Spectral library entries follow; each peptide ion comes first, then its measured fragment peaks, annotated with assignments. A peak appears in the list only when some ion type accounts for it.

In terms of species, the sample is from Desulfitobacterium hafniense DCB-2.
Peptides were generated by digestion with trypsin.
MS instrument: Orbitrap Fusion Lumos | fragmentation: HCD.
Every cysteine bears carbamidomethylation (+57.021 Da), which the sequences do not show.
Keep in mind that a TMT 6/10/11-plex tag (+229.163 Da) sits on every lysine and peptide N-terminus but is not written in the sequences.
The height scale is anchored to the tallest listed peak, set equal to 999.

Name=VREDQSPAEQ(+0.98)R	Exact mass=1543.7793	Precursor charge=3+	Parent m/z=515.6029
102.0554,91 = imm(E)
112.0874,60 = imm(R-17)
141.1028,51 = internal PA-28
158.0930,107 = y1-17
169.0978,68 = internal PA
175.1196,504 = y1
230.1710,72 = whole tag
243.1744,61 = b2^2
287.1360,57 = y2-17
298.1408,87 = internal PAE
301.1518,113 = y5^2
301.2450,39 = a1
304.1626,569 = y2
307.6964,47 = b3^2
329.2403,66 = b1
365.2097,999 = b4^2
429.2390,131 = b5^2
433.2055,50 = y3
468.3150,99 = b2-17
472.7555,151 = b6^2
504.2426,154 = y4
509.9319,40 = parent-17^3
512.2761,43 = b7-18^2
521.2827,97 = b7^2
556.8006,179 = b8^2
584.2687,67 = y5-17
597.3582,94 = b3-17
601.2953,443 = y5
621.3214,209 = b9^2
621.8231,303 = b9^2+i
685.8405,38 = b10^2
688.3275,161 = y6
712.3846,174 = b4-17
729.4107,165 = b4
798.3745,63 = y7-18
799.3613,119 = y7-17
816.3852,222 = y7
840.4419,88 = b5-17
916.5065,53 = a6
927.4780,61 = b6-17
931.4155,39 = y8
944.4985,49 = b6
1060.4532,43 = y9
//
Confidence: 99%

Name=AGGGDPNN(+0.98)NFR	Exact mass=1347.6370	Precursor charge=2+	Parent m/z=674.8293
120.0813,71 = imm(F)
158.0930,46 = y1-17
175.1196,160 = y1
212.1037,41 = internal PN
230.0782,28 = internal NN(+0.98)
230.1710,240 = whole tag
234.1247,29 = internal NF-28
262.1198,18 = internal NF
273.2134,76 = a1
287.0999,14 = internal GGGD
301.2086,88 = b1
305.1620,41 = y2-17
322.1887,51 = y2
327.1312,71 = internal DPN
358.2302,47 = b2
415.2517,32 = b3
419.2051,58 = y3-17
436.2320,341 = y3
441.1743,38 = internal PNN(+0.98)N
444.2792,13 = a4
472.2737,51 = b4
534.2324,22 = y4-17
551.2596,27 = y4
587.3009,799 = b5
588.2429,27 = internal PNN(+0.98)NF
648.2753,21 = y5-17
665.3032,12 = y5
684.3540,13 = b6
745.3284,90 = y6-17
762.3547,999 = y6
770.4026,14 = a7
798.3962,31 = b7
913.4240,128 = b8
991.4227,14 = y9
1010.4402,13 = b9-17
1027.4675,53 = b9
1048.4469,53 = y10
//
Confidence: 99%

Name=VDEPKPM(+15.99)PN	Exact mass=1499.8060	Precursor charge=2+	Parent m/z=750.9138
230.1142,369 = y2
230.1709,807 = whole tag
301.2448,387 = a1
329.2399,198 = b1
410.2049,112 = y4-64
416.2723,78 = a2
444.2675,732 = b2
514.3155,529 = b5^2
545.3155,198 = a3
562.8419,109 = b6^2
573.3107,408 = b3
584.3628,131 = internal EPK
636.3597,97 = b7^2
670.3646,75 = b4
699.3907,65 = internal DEPK
718.9139,999 = parent-64^2
742.3998,82 = parent-17^2
864.5178,219 = y6-64
928.5166,49 = y6
993.5592,82 = y7-64
999.6287,83 = a5
1027.6232,129 = b5
1108.5885,102 = y8-64
//
Confidence: 99%